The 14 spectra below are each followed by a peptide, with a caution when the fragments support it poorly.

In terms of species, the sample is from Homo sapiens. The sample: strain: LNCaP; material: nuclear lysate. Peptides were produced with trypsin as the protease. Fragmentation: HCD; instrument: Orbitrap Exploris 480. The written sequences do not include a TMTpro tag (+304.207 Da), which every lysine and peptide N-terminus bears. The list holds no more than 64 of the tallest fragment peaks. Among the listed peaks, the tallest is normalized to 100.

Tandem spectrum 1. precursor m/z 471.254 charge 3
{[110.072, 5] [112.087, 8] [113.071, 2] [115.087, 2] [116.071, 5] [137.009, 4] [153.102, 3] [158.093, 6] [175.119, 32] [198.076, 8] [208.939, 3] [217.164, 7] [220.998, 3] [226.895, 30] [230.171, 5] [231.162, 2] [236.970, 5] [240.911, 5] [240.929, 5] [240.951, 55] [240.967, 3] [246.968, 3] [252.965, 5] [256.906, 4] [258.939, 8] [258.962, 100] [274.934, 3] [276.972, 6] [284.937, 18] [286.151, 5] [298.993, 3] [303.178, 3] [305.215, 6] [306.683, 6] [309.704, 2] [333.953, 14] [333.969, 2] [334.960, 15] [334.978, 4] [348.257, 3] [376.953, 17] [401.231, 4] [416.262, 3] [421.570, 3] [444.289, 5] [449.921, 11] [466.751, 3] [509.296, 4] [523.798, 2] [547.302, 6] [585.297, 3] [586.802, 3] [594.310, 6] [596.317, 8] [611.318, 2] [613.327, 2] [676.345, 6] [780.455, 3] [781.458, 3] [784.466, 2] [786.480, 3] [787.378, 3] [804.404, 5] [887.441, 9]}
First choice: RM[+15.9949]QEMLQR 90%
Modifications: oxidation on M2
Calculated mass: 1410.7396 Da
Bonds covered: 7 of 7
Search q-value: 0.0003
Protein's organism: Homo sapiens
Precursor neutral mass: 1410.740 Da
Peaks accounted for:
175.119: y1
303.178: y2
416.262: y3
547.302: y4
676.345: y5
804.404: y6
231.162: b1^2
158.093: y1-17
286.151: y2-17
787.378: y6-17
887.441: y7-64
449.921: prec-64^3
112.087: imm R-17
305.215: intact tag

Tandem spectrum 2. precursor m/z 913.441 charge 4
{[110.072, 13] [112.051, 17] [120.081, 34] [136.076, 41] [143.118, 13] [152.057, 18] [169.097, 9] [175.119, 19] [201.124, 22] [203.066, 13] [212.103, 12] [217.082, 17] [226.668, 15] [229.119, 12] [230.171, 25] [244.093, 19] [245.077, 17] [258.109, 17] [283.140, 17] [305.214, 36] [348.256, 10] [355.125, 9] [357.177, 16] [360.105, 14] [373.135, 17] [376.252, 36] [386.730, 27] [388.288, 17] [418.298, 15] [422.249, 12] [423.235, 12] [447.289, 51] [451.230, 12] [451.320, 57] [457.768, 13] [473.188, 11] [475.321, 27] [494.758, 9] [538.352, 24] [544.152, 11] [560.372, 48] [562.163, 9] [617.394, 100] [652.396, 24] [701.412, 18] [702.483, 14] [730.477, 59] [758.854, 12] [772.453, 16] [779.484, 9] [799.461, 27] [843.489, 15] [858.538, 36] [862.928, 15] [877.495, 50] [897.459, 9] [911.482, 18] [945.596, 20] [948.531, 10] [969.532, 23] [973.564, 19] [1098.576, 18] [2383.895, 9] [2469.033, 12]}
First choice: AALGLQDSDDEDAAVDIDEQIESM[+15.9949]FNSK 90%
Modifications: oxidation on M24
Calculated mass: 3649.7438 Da
Bonds covered: 11 of 27
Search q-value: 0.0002
Protein's organism: Homo sapiens
Precursor neutral mass: 3649.735 Da
Peaks accounted for:
451.320: y1
538.352: y2
652.396: y3
799.461: y4
376.252: b1
447.289: b2
560.372: b3
617.394: b4
730.477: b5
858.538: b6
973.564: b7
969.532: y6-64
1098.576: y7-64
348.256: a1
702.483: a5
258.109: internal-DAA
355.125: internal-DEQ-18
357.177: internal-LQD
360.105: internal-DDE
373.135: internal-DEQ
473.188: internal-DIDE
120.081: imm F
305.214: intact tag

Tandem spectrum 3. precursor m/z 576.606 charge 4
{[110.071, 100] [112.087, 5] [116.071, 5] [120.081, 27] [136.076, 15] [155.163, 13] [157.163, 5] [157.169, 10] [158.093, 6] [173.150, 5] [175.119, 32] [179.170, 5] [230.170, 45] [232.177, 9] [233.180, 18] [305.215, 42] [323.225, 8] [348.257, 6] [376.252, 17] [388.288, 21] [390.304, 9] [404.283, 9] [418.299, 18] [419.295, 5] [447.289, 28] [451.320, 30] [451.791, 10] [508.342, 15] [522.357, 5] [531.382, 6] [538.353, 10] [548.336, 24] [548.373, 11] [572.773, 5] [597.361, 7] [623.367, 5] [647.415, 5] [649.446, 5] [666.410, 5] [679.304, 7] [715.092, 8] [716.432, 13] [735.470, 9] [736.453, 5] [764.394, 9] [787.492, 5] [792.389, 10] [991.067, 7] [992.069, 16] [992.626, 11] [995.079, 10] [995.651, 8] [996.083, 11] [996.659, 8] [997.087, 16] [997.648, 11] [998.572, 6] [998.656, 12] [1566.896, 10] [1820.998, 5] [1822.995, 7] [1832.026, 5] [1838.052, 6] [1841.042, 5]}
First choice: KGGPGSTLSFVGKR 60%; else anything else 40%
Precursor neutral mass: 2302.395 Da
Peaks accounted for:
175.119: y1
1566.896: y13
597.361: b7^2
158.093: y1-17
647.415: y3-17
112.087: imm R-17
120.081: imm F
305.215: intact tag

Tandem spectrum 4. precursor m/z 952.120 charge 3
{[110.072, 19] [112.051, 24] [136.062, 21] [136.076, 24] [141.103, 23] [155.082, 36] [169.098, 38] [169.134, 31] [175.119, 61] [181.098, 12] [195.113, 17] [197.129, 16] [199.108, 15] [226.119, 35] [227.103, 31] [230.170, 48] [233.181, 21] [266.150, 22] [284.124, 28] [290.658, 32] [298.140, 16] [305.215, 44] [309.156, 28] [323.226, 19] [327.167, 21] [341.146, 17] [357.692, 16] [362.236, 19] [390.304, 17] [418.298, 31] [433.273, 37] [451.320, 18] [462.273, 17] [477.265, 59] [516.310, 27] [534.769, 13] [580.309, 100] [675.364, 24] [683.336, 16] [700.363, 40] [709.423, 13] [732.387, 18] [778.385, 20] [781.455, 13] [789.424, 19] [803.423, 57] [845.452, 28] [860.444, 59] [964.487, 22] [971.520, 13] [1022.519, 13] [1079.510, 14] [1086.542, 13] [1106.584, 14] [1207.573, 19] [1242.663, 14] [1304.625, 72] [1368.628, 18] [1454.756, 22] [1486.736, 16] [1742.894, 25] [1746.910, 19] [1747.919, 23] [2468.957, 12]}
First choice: GDPTGAGPEASLEPGADSVSM[+15.9949]QAFSR 90%
Modifications: oxidation on M21
Calculated mass: 2853.3412 Da
Bonds covered: 9 of 25
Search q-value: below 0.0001
Protein's organism: Homo sapiens
Precursor neutral mass: 2853.338 Da
Peaks accounted for:
175.119: y1
1368.628: y13
362.236: b1
477.265: b2
675.364: b4
732.387: b5
803.423: b6
860.444: b7
1086.542: b9
1486.736: b13
778.385: y7-64
964.487: y9-64
1079.510: y10-64
1207.573: y12-64
1304.625: y13-64
226.119: internal-AGP
284.124: internal-GPE
298.140: internal-PEA
327.167: internal-PTGA
341.146: internal-PGAD
305.215: intact tag

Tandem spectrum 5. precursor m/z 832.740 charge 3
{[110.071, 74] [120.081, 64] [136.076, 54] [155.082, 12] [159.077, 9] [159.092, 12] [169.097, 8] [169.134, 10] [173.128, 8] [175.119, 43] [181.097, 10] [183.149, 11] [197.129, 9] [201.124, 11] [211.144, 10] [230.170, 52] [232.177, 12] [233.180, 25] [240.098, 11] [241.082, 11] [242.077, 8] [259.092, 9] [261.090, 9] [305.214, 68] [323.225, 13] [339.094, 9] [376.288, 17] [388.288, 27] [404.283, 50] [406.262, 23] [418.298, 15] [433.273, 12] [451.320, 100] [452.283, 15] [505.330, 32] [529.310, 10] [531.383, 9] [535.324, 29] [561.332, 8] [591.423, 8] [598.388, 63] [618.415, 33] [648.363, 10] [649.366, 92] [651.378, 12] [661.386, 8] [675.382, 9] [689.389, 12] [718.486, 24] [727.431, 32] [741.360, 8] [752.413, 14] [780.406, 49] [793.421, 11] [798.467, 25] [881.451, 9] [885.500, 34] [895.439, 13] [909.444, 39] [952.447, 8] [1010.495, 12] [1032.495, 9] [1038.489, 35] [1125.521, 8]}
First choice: SIFNSAM[+15.9949]QEM[+15.9949]EVYVENIR 55%; else anything else 45%
Precursor neutral mass: 2495.198 Da
Peaks accounted for:
175.119: y1
793.421: y6
505.330: b2
120.081: imm F
136.076: imm Y
305.214: intact tag

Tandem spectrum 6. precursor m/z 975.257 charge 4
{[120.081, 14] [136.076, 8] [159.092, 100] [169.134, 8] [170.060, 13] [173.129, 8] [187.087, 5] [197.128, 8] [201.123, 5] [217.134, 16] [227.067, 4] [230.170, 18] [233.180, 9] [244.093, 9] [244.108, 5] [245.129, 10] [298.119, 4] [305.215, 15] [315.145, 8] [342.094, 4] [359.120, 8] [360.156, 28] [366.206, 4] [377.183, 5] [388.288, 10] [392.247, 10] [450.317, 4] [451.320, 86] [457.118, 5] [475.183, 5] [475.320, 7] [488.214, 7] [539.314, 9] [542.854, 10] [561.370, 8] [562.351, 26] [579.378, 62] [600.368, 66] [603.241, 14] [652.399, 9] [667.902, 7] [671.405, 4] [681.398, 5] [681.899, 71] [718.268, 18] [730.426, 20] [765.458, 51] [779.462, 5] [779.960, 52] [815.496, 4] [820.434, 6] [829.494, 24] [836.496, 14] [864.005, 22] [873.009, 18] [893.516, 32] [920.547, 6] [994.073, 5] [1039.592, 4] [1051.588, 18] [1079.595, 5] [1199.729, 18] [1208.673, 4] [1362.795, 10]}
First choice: SFIKDYPVVSIEDPFDQDDWGAWQK 99%
Modifications: only the fixed ones
Calculated mass: 3897.0083 Da
Bonds covered: 18 of 24
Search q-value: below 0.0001
Protein's organism: Homo sapiens
Precursor neutral mass: 3896.999 Da
Peaks accounted for:
451.320: y1
579.378: y2
765.458: y3
836.496: y4
893.516: y5
1079.595: y6
392.247: b1
539.314: b2
652.399: b3
542.854: b4^2
1199.729: b5
600.368: b5^2
1362.795: b6
681.899: b6^2
730.426: b7^2
779.960: b8^2
829.494: b9^2
873.009: b10^2
994.073: b12^2
1051.588: b13^2
561.370: y2-18
562.351: y2-17
864.005: b10-18^2
920.547: b11-18^2
169.134: internal-PV-28
173.129: internal-SI-28
197.128: internal-PV
201.123: internal-SI
217.134: internal-PF-28
244.093: internal-DQ
244.108: internal-WG
245.129: internal-PF
315.145: internal-WQ
359.120: internal-DQD
360.156: internal-DPF
475.183: internal-DPFD
488.214: internal-PFDQ
603.241: internal-PFDQD
718.268: internal-PFDQDD
120.081: imm F
136.076: imm Y
159.092: imm W
305.215: intact tag

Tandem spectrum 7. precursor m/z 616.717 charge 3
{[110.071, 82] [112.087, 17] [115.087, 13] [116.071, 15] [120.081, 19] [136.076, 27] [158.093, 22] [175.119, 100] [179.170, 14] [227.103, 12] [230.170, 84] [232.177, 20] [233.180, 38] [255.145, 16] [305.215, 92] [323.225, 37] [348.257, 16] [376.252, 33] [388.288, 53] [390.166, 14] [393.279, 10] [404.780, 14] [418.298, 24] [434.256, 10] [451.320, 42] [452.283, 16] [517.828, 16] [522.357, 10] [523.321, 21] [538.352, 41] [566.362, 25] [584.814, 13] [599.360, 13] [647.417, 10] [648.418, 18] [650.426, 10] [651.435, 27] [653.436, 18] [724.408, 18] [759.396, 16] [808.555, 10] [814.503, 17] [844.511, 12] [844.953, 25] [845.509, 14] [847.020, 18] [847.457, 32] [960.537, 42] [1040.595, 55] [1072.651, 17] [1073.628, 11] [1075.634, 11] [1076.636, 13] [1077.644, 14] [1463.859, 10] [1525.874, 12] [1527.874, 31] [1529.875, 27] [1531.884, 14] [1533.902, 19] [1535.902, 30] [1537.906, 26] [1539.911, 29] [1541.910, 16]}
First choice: AKPEYISK 99%
Modifications: only the fixed ones
Calculated mass: 1847.1338 Da
Bonds covered: 6 of 7
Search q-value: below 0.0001
Protein's organism: Homo sapiens
Precursor neutral mass: 1847.129 Da
Peaks accounted for:
451.320: y1
538.352: y2
651.435: y3
814.503: y4
1040.595: y6
376.252: b1
808.555: b2
404.780: b2^2
517.828: b4^2
599.360: b5^2
348.257: a1
136.076: imm Y
305.215: intact tag

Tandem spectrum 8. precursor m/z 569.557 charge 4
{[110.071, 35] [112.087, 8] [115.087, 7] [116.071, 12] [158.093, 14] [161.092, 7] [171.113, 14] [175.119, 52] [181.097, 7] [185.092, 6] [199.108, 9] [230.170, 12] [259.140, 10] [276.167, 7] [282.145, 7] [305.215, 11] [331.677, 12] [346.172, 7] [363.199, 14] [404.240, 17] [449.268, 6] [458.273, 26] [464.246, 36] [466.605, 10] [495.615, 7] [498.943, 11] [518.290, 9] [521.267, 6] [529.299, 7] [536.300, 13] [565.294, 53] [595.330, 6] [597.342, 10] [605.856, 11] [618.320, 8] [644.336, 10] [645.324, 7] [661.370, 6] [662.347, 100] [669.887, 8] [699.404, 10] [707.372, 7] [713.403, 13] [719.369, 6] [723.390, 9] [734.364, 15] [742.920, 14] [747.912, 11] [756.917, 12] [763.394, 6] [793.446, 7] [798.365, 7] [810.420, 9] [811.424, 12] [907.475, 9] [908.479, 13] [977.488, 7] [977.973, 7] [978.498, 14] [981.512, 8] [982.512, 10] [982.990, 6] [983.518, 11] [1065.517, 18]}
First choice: KRDSDAGSSTPTTSTR 99%
Modifications: only the fixed ones
Calculated mass: 2274.2061 Da
Bonds covered: 10 of 15
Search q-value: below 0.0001
Protein's organism: Homo sapiens
Precursor neutral mass: 2274.199 Da
Peaks accounted for:
175.119: y1
276.167: y2
363.199: y3
464.246: y4
565.294: y5
662.347: y6
331.677: y6^2
763.394: y7
1065.517: y11
605.856: b5^2
404.240: b5^3
669.887: b7^2
713.403: b8^2
756.917: b9^2
158.093: y1-17
259.140: y2-17
346.172: y3-17
644.336: y6-18
645.324: y6-17
597.342: b5-17^2
661.370: b7-17^2
747.912: b9-18^2
171.113: internal-TP-28
181.097: internal-TP-18
199.108: internal-TP
112.087: imm R-17
305.215: intact tag

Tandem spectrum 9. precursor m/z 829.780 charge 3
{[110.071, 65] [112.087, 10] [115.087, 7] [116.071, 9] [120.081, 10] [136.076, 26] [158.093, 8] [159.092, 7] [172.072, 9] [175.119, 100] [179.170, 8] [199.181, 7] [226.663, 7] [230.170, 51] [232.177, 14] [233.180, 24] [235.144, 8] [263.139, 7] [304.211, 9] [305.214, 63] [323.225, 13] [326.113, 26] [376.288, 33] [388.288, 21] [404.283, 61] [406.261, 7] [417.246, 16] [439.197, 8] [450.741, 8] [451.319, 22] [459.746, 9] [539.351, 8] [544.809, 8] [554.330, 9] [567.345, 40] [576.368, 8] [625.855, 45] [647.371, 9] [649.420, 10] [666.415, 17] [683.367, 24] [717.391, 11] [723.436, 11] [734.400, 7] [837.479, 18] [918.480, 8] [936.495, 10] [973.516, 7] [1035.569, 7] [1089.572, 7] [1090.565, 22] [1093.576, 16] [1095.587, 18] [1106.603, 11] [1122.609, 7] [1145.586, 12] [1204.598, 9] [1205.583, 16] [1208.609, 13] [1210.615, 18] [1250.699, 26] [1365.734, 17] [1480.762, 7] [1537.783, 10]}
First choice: NLDSTTVAVHGEEIYCK 90%
Modifications: only the fixed ones
Calculated mass: 2486.2972 Da
Bonds covered: 9 of 16
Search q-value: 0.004
Protein's organism: Homo sapiens
Precursor neutral mass: 2486.318 Da
Peaks accounted for:
451.319: y1
554.330: y2
717.391: y3
1145.586: y7
647.371: b3
734.400: b4
936.495: b6
1035.569: b7
1106.603: b8
918.480: b6-18
1089.572: b8-17
110.071: imm H
136.076: imm Y
305.214: intact tag

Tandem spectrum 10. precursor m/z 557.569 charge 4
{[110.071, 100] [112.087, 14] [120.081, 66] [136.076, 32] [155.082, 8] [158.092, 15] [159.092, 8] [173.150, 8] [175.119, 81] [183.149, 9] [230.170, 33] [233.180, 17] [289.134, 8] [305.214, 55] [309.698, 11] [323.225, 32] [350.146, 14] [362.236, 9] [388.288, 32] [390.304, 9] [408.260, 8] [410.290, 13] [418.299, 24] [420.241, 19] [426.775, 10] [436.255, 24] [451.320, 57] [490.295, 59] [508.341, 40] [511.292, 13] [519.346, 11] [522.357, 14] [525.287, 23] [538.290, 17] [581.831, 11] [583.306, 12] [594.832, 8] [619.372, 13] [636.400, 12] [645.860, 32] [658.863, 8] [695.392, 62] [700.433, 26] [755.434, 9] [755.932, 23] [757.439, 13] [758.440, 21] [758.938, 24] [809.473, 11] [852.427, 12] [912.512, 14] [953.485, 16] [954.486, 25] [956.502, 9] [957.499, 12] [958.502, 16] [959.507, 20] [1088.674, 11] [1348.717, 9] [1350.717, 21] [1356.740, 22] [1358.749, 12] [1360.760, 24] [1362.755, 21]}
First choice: GQPLPDHLQMAVQGK 99%
Modifications: only the fixed ones
Calculated mass: 2226.2440 Da
Bonds covered: 10 of 14
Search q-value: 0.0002
Protein's organism: Homo sapiens
Precursor neutral mass: 2226.247 Da
Peaks accounted for:
451.320: y1
508.341: y2
636.400: y3
362.236: b1
490.295: b2
700.433: b4
912.512: b6
525.287: b7^2
581.831: b8^2
645.860: b9^2
619.372: y3-17
350.146: internal-PDH
436.255: internal-QPLP
110.071: imm H
305.214: intact tag

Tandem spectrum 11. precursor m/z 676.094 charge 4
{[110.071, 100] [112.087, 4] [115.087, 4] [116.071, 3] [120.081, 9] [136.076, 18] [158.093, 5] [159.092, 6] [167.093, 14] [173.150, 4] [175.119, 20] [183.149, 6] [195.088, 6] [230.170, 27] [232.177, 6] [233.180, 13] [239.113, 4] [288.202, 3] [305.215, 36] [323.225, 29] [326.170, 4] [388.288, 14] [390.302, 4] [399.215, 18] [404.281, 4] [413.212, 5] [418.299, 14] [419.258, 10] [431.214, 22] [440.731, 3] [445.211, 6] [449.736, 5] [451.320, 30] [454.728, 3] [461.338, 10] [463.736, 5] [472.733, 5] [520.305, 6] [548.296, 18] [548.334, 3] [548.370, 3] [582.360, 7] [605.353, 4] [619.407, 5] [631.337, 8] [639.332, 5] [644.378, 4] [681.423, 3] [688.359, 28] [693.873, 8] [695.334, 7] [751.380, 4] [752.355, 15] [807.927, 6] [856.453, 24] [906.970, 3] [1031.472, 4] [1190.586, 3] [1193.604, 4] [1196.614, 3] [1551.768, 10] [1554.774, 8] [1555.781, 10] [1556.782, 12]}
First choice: NEM[+15.9949]GHTPLDYAREGEVMK 99%
Modifications: oxidation on M3
Calculated mass: 2700.3497 Da
Bonds covered: 12 of 17
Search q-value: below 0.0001
Protein's organism: Homo sapiens
Precursor neutral mass: 2700.347 Da
Peaks accounted for:
451.320: y1
582.360: y2
681.423: y3
693.873: y9^2
751.380: y10^2
807.927: y11^2
856.453: y12^2
906.970: y13^2
419.258: b1
548.296: b2
695.334: b3
752.355: b4
445.211: b5^2
631.337: b3-64
688.359: b4-64
520.305: a2
326.170: internal-PLD
110.071: imm H
112.087: imm R-17
136.076: imm Y
305.215: intact tag

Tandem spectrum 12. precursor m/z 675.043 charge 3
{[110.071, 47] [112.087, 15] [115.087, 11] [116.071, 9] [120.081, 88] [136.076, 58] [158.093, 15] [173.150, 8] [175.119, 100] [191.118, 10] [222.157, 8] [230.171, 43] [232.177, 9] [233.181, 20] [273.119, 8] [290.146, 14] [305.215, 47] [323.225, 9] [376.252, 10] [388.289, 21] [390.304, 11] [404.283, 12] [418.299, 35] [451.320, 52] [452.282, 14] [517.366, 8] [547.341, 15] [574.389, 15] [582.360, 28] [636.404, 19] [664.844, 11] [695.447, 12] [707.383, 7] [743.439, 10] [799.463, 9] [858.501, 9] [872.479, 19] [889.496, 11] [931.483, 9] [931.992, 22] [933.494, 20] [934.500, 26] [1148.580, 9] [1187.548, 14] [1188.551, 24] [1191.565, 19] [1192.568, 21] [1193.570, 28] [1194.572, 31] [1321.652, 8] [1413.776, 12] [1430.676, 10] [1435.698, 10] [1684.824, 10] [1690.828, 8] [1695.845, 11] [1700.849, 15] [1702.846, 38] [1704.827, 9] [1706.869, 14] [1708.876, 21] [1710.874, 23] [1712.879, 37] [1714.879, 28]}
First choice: LEGREFEYLMK 99%
Modifications: only the fixed ones
Calculated mass: 2022.1105 Da
Bonds covered: 6 of 10
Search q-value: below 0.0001
Protein's organism: Homo sapiens
Precursor neutral mass: 2022.107 Da
Peaks accounted for:
451.320: y1
582.360: y2
695.447: y3
858.501: y4
418.299: b1
547.341: b2
664.844: b8^2
743.439: b4-17
872.479: b5-17
390.304: a1
112.087: imm R-17
120.081: imm F
136.076: imm Y
305.215: intact tag

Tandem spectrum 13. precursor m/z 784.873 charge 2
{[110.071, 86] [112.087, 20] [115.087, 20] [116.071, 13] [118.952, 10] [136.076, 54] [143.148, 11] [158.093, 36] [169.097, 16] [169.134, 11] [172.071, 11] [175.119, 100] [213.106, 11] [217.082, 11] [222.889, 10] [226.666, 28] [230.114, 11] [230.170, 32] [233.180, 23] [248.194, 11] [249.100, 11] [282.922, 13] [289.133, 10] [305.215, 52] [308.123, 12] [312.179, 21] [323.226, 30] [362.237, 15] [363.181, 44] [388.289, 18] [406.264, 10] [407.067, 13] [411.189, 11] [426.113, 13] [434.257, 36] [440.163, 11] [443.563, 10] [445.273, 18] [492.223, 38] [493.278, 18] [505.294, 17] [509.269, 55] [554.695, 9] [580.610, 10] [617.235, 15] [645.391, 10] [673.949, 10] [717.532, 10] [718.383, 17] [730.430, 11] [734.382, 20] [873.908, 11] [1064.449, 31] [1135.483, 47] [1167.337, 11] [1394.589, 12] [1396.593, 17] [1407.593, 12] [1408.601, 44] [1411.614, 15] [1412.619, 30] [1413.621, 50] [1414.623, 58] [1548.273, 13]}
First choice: EAPAMGSEEGMR 90%
Modifications: only the fixed ones
Calculated mass: 1567.7295 Da
Bonds covered: 5 of 11
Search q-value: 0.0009
Protein's organism: Homo sapiens
Precursor neutral mass: 1567.731 Da
Peaks accounted for:
175.119: y1
363.181: y3
492.223: y4
1064.449: y10
1135.483: y11
434.257: b1
505.294: b2
158.093: y1-17
289.133: y2-17
406.264: a1
112.087: imm R-17
305.215: intact tag

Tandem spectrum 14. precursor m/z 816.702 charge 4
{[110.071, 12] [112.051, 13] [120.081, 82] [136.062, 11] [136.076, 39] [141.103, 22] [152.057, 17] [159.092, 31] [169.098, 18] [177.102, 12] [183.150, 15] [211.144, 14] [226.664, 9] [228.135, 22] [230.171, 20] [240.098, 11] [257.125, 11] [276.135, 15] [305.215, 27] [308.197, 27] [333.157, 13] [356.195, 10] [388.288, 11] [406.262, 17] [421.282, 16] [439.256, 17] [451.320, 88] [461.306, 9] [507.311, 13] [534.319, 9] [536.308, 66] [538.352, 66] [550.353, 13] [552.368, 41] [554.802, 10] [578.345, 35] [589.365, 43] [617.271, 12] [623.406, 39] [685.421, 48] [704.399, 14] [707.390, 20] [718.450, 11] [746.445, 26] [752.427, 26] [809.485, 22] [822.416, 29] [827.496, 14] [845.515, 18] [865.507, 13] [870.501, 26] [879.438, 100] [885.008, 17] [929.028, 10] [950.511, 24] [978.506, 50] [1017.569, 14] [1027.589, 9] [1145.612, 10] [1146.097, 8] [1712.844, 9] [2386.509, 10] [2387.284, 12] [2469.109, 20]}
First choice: TTAEDGVPAPPLLDPIVQQFGQFSK 99%
Modifications: only the fixed ones
Calculated mass: 3262.7735 Da
Bonds covered: 12 of 24
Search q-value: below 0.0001
Protein's organism: Homo sapiens
Precursor neutral mass: 3262.779 Da
Peaks accounted for:
451.320: y1
538.352: y2
685.421: y3
870.501: y5
1017.569: y6
406.262: b1
507.311: b2
578.345: b3
707.390: b4
822.416: b5
879.438: b6
978.506: b7
550.353: a3
950.511: a7
141.103: internal-PA-28
169.098: internal-PA
183.150: internal-PL-28
211.144: internal-PL
228.135: internal-VQ
257.125: internal-QQ
276.135: internal-QF
308.197: internal-PPL
333.157: internal-QFG
356.195: internal-VQQ
421.282: internal-PPLL
439.256: internal-PLLD
536.308: internal-PPLLD
120.081: imm F
305.215: intact tag